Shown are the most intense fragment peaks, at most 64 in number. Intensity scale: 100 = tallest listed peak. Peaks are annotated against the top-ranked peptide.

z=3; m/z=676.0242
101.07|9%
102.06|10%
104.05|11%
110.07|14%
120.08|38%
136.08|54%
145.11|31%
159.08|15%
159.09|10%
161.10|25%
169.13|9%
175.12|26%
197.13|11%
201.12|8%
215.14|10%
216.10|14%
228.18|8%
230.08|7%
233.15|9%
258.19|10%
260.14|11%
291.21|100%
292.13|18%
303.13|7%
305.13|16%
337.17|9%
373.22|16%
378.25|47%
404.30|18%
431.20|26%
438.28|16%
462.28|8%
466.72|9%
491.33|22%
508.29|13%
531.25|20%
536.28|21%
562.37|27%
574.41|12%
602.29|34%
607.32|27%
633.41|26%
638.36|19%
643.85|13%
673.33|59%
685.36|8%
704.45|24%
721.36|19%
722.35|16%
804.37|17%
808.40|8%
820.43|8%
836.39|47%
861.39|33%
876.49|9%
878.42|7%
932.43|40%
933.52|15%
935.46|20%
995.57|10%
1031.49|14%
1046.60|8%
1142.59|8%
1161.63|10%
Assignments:
101.07	Q immonium
102.06	E immonium
104.05	M immonium
136.08	Y immonium
145.11	cleaved tag
201.12	int(LS)
291.21	y1
292.13	int(YQ)
378.25	y2
491.33	y3
531.25	b4
562.37	y4
602.29	b5
633.41	y5
673.33	b6
704.45	y6
804.37	b7
861.39	b8
932.43	b9
995.57	y8
1031.49	b10
Possible identities:
1. [+144.1021]-ADEAAAMGAVYQAAALSK[+144.1021] (99%)
Molecular formula: C82[13C]6H144N22[15N]2O28S
Calculated monoisotopic mass: 2025.0445 Da
Error: +3.1 ppm
Matched intensity: 49%
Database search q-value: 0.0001
Observed mass: 2025.051 Da
Residues whose order the peaks leave open: A1-A4, Y11-Q12

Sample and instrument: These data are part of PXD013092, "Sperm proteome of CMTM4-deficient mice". The sample was taken from Mus musculus. The sample: material: sperm; itraq mix: Cmtm4 knockout and wild type. Digestion was done with trypsin. The mass spectrometer used for acquisition was Q Exactive.